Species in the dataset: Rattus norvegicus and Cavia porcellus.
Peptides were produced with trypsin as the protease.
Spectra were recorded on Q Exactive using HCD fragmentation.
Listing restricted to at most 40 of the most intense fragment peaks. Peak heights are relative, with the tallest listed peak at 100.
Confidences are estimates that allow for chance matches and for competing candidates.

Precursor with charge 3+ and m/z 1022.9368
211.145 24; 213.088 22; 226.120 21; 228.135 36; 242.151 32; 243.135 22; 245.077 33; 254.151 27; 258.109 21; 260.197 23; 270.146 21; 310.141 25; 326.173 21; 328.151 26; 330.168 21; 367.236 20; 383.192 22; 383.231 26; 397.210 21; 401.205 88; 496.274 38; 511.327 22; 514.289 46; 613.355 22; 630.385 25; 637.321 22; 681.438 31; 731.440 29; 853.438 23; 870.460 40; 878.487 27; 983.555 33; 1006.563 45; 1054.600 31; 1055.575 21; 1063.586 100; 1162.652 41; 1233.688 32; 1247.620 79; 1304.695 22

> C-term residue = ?
K, that is, lysine.

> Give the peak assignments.
260.197: y2
630.385: y5
731.440: y6
1006.563: y9
1063.586: y10
1162.652: y11
1233.688: y12
330.168: b3
401.205: b4
514.289: b5
613.355: b6
870.460: b8
983.555: b9
383.192: b4-H2O
496.274: b5-H2O
853.438: b8-NH3
228.135: int. VQ
242.151: int. QI
243.135: int. LE
258.109: int. QE
270.146: int. PTA
383.231: int. PTAL

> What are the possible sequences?
SLEAIVQEIKPTALIGVAAVGGAFTEQILK (very likely)

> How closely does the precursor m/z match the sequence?
Calculation gives m/z 1022.9198, hence an error of +16.6 ppm.

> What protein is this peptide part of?
Malic enzyme (ME1, H0UZ21, Cavia porcellus), residues 292 to 321.

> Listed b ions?
b3, b4, b5, b6, b8 and b9.

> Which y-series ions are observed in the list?
y2, y5, y6, y9, y10, y11 and y12.